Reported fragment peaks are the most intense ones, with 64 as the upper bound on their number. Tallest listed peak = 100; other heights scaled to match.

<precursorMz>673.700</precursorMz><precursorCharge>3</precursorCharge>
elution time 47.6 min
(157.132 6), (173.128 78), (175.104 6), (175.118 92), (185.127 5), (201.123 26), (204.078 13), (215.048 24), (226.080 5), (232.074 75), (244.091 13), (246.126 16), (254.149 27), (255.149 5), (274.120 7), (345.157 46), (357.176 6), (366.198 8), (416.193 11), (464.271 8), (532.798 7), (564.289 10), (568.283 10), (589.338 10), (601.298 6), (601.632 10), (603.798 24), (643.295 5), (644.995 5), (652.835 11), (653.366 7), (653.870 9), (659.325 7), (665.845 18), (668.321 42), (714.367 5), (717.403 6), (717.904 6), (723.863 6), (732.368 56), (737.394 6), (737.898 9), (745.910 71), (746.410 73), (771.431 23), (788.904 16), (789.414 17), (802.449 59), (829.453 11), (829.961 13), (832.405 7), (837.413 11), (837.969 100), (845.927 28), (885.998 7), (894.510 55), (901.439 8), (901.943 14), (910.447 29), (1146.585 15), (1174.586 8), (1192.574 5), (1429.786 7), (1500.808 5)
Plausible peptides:
1) AC[+57.0215]LALGQQLHRPVLTADR | 0.99
PTMs: carbamidomethylation on C2
Bond coverage: 12 of 17
From protein: PIN domain-containing protein (NITMOv2_3011, A0A0K2GEP3)
Protein positions: 95-112
Taxon: Nitrospira moscoviensis
Precursor neutral mass: 2018.078 Da
Fragment matches:
(157.132 6) "LA-CO internal", (173.128 78) "unknown", (175.104 6) "unknown", (175.118 92) "y1", (185.127 5) "LA internal", (201.123 26) "unknown", (204.078 13) "a2", (215.048 24) "unknown", (226.080 5) "unknown", (232.074 75) "b2", (244.091 13) "unknown", (246.126 16) "C[+57.0215]L-CO internal", (254.149 27) "unknown", (255.149 5) "unknown", (274.120 7) "C[+57.0215]L internal", (345.157 46) "b3", (357.176 6) "unknown", (366.198 8) "unknown", (416.193 11) "b4", (464.271 8) "y8 2+", (532.798 7) "y9 2+", (564.289 10) "unknown", (568.283 10) "b6-H2O", (589.338 10) "y10 2+", (601.298 6) "unknown", (601.632 10) "unknown", (603.798 24) "unknown", (643.295 5) "unknown", (644.995 5) "unknown", (652.835 11) "unknown", (653.366 7) "y11 2+", (653.870 9) "y11 2+ 13C", (659.325 7) "unknown", (665.845 18) "unknown", (668.321 42) "unknown", (714.367 5) "unknown", (717.403 6) "y12 2+", (717.904 6) "y12 2+ 13C", (723.863 6) "unknown", (732.368 56) "unknown", (737.394 6) "y13-NH3 2+", (737.898 9) "y13-NH3 2+ 13C", (745.910 71) "y13 2+", (746.410 73) "y13 2+ 13C", (771.431 23) "y7", (788.904 16) "unknown", (789.414 17) "unknown", (802.449 59) "y14 2+", (829.453 11) "y15-NH3 2+", (829.961 13) "b15 2+", (832.405 7) "unknown", (837.413 11) "unknown", (837.969 100) "y15 2+", (845.927 28) "unknown", (885.998 7) "y16-NH3 2+", (894.510 55) "y16 2+", (901.439 8) "unknown", (901.943 14) "unknown", (910.447 29) "unknown", (1146.585 15) "unknown", (1174.586 8) "unknown", (1192.574 5) "unknown", (1429.786 7) "unknown", (1500.808 5) "unknown"

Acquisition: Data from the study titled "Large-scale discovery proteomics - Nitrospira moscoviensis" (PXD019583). Source organism: Nitrospira moscoviensis. Recorded for this sample: run type: fraction series; strain: M-1; genome: NZ_CP011801.1; material: cells; medium: NOB mineral salts medium with nitrite; setting: membrane bioreactor, steady state; extract: soluble protein fraction, high pH reversed-phase fractionated; fraction: high pH fraction 6. Proteins were cut into peptides with trypsin. What were the spectra measured on? Q Exactive.